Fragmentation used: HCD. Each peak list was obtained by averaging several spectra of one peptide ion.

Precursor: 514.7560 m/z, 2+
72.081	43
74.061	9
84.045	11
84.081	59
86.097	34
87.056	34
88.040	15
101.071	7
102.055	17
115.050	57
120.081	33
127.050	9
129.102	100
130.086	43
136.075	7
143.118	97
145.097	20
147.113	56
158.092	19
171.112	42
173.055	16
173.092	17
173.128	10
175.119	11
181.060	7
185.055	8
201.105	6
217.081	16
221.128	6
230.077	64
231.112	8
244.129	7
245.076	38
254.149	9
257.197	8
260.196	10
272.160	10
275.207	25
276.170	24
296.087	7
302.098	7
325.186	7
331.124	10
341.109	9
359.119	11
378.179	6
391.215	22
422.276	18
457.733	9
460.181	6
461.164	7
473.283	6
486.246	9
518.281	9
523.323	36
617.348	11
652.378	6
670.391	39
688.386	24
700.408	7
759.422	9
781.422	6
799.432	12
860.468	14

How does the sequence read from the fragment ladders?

The precursor's neutral mass is 1027.497 Da, given m/z 514.7560 and charge 2+.

y ladder, read from the C-terminal end, beginning with water plus a proton (19.018):
y1 147.113: +128.095 = K
y2 275.207: +128.094 = K
y3 422.276: +147.069 = F
y4 523.323: +101.047 = T
y5 670.391: +147.068 = F
y6 799.432: +129.041 = E
How far from the last y ion to MH+? 229.07 = a gap, perhaps D + N

The b ladder begins at 1.007 (a proton) and is read from the N-terminus:
b? 115.050: +114.043 = a mass that would fit N, or G + G
b? 230.077: +115.027 = D
b? 359.119: +129.042 = E

So far the sequence reads <114.043>DEFTFKK, with masses in place of the unread parts.

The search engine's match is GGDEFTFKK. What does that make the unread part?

GG weighs 114.043, for the gap of 114.043.
Its calculated mass is 1027.497 Da, and the precursor gives 1027.497.

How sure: firm
Interpreted peaks:
147.113,y1
275.207,y2
422.276,y3
523.323,y4
670.391,y5
799.432,y6
457.733,y7++
486.246,y8++
115.050,b2
230.077,b3
359.119,b4
129.102,y1-H2O
130.086,y1-NH3
257.197,y2-H2O
652.378,y5-H2O
781.422,y6-H2O
391.215,y6-H2O++
341.109,b4-H2O
87.056,a2
331.124,a4
302.098,internal-GDE
74.061,imm T
84.045,imm E-H2O
84.081,imm K-NH3
88.040,imm D
102.055,imm E
120.081,imm F